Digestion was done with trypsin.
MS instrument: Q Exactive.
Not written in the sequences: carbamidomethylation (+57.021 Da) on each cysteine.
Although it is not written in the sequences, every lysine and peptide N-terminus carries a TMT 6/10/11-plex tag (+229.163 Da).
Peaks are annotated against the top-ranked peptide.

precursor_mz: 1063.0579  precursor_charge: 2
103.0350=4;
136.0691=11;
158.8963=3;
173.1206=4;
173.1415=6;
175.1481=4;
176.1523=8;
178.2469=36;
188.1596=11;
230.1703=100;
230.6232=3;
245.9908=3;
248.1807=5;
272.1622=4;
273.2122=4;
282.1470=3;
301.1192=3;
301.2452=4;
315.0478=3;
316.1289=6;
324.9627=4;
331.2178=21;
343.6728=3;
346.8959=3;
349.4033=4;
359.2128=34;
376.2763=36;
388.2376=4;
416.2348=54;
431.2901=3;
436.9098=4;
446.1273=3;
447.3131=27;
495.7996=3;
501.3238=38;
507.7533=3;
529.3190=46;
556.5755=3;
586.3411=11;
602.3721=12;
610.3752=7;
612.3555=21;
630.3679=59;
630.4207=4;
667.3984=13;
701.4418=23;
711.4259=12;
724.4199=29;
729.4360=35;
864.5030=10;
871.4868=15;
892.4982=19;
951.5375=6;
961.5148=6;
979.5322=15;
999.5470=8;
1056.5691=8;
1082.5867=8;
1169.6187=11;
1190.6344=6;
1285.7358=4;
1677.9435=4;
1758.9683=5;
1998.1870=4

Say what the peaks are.
376.28 -> y1, 447.31 -> y2, 610.38 -> y3, 667.40 -> y4, 724.42 -> y5, 871.49 -> y6, 999.55 -> y7, 359.21 -> b1, 416.23 -> b2, 529.32 -> b3, 630.37 -> b4, 729.44 -> b5, 892.50 -> b6, 979.53 -> b7, 1082.59 -> y8-CH4SO, 1169.62 -> y9-CH4SO, 612.36 -> b4-H2O, 711.43 -> b5-H2O, 961.51 -> b7-H2O, 1190.63 -> b9-CH4SO, 331.22 -> a1, 388.24 -> a2, 501.32 -> a3, 602.37 -> a4, 701.44 -> a5, 864.50 -> a6, 951.54 -> a7, 272.16 -> int(GIT), 230.17 -> tag ion

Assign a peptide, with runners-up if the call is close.
EGITVYSM[+15.9949]QFGGYAK
Estimated probability: 0.99

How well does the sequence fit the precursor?
With a calculated m/z of 1063.0556, the error comes to +2.1 ppm.